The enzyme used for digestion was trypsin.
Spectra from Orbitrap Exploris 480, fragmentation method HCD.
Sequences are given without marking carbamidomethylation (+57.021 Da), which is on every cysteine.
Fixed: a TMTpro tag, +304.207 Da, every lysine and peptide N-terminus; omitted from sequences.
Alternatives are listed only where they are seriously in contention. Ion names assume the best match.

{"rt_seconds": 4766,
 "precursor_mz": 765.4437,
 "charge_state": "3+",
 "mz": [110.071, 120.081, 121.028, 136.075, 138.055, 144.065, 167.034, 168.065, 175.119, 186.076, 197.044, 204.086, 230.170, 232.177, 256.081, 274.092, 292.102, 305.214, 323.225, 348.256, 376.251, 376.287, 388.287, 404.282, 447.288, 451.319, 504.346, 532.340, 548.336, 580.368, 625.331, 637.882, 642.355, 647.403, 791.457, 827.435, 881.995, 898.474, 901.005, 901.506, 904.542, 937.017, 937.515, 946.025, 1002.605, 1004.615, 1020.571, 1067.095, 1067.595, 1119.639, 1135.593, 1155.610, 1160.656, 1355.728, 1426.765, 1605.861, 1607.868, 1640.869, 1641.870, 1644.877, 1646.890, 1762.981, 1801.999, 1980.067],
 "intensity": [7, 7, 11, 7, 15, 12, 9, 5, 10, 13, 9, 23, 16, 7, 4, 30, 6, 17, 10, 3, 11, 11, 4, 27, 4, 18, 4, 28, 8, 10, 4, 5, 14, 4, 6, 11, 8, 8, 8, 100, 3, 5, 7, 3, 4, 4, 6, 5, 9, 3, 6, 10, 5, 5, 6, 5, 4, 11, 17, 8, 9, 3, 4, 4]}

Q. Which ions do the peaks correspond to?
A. 451.319 is y1 +K | 580.368 is y4++ +FQ(+0.98)K | 637.882 is y5++ +D | 1762.981 is y9 | 881.995 is y9++ | 946.025 is y10++ +Q | 404.282 is b1 +V | 532.340 is b2 +Q | 1020.571 is b6 | 1135.593 is b7 +D | 937.017 is y10-H2O++ | 937.515 is y10-NH3++ | 376.287 is a1 | 504.346 is a2 | 120.081 is imm F | 136.075 is imm Y | 305.214 is whole tag

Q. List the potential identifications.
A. VQPYLDDFQ(+0.98)KK
Confidence in the match: 95%

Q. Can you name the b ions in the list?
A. b1, b2, b6 and b7.